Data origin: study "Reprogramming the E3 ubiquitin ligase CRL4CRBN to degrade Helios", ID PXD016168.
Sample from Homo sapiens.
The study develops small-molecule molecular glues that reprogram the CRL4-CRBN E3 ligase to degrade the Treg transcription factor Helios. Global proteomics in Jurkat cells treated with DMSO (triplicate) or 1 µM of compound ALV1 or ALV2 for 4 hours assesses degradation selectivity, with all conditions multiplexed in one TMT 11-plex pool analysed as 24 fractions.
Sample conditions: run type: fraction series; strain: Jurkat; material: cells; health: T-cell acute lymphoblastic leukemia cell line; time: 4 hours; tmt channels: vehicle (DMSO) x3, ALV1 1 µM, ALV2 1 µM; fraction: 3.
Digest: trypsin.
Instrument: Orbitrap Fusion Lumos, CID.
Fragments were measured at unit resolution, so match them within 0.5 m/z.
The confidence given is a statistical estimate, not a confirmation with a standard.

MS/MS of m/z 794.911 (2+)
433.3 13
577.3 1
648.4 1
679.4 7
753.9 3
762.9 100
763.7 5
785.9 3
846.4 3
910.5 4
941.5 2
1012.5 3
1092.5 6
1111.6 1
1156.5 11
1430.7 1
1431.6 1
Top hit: (tmt)-TM(ox)VAFDMDGK(tmt)
Confidence in the match: very high, 99%
Molecular formula: C63[13C]8H115N13[15N]2O21S2 | Cleavages seen: 5 of 9 | From protein: N-alpha-acetyltransferase 35, NatC auxiliary subunit (NAA35, Q5VZE5) | Residues: 592-601 | Species: Homo sapiens | Precursor neutral mass: 1587.807 Da | Order taken from the database: T1-M2, F5-D6, M7-D8, G9-K10
Fragment ions:
433.3 13 y2
577.3 1 b3
648.4 1 b4
679.4 7 y4
753.9 3 ?
762.9 100 ?
763.7 5 ?
785.9 3 parent-H2O 2+
846.4 3 ?
910.5 4 b6
941.5 2 y6
1012.5 3 y7
1092.5 6 ?
1111.6 1 y8
1156.5 11 b8
1430.7 1 ?
1431.6 1 ?